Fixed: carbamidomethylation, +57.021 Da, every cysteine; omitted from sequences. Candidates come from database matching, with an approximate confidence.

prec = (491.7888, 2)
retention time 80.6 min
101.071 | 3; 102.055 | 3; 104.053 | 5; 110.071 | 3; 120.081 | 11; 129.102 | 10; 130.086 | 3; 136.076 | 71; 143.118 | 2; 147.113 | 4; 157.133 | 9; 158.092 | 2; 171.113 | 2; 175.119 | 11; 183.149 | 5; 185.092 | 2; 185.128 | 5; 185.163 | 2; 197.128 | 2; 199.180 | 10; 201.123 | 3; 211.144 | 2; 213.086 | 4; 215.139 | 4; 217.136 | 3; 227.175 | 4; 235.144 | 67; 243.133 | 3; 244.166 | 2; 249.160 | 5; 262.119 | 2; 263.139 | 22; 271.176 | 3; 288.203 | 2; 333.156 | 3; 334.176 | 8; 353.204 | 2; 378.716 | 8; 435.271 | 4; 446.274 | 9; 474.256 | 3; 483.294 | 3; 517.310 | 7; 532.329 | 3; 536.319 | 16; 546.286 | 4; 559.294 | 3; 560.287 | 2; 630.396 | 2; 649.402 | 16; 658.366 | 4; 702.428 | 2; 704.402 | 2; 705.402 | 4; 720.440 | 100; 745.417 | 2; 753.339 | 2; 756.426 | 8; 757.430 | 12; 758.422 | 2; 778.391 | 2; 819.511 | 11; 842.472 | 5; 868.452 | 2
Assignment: YVALTFLR
Confidence: firm, 99%
PTMs: none
Chemical formula: C48H75N11O11
Calculated monoisotopic mass: 981.5648 Da
Precursor error: -1.7 ppm
Fragment annotation: 120.08 (imm F); 136.08 (imm Y); 143.12 (int. VA-CO); 158.09 (y1-NH3); 171.11 (int. VA); 175.12 (y1); 197.13 (int. LT-H2O); 215.14 (int. LT); 235.14 (a2); 263.14 (b2); 271.18 (y2-NH3); 288.20 (y2); 334.18 (b3); 435.27 (y3); 536.32 (y4); 649.40 (y5); 702.43 (y6-H2O); 720.44 (y6); 819.51 (y7)
Likely interfering peptide: ALFNNAPDLAGTIR/3 at m/z 491.60, with 185.13 (b2); 446.27 (y4); 517.31 (y5); 630.40 (y6); 745.42 (y7); 842.47 (y8)

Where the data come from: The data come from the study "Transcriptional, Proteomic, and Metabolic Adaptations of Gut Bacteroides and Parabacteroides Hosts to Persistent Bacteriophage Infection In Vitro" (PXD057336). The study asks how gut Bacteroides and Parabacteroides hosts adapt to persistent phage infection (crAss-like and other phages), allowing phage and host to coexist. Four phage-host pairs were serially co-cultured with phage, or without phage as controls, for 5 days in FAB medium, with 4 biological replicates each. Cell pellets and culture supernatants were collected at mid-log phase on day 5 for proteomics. Proteins were digested with trypsin. Run on Orbitrap Exploris 480, fragmented with HCD.